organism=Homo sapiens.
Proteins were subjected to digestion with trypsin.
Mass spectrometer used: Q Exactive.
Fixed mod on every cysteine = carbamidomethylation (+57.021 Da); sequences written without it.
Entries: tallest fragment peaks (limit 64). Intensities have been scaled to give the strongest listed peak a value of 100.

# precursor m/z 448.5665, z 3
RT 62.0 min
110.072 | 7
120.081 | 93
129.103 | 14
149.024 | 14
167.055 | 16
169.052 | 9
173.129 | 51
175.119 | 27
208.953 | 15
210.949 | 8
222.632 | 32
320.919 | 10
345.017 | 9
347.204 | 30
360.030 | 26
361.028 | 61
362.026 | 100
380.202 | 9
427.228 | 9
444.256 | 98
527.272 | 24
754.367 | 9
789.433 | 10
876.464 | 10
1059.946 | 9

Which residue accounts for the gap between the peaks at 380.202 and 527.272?
Observed 147.070, residue mass 147.068, matched to phenylalanine (F).

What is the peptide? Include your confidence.
* K(gg)HFPEFPATR - secure

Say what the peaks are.
110.07 imm H | 120.08 imm F | 175.12 y1 | 222.63 y4 2+ | 347.20 y3 | 380.20 b2 | 427.23 y4-NH3 | 444.26 y4 | 527.27 b3

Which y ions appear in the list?
y1, y3 and y4.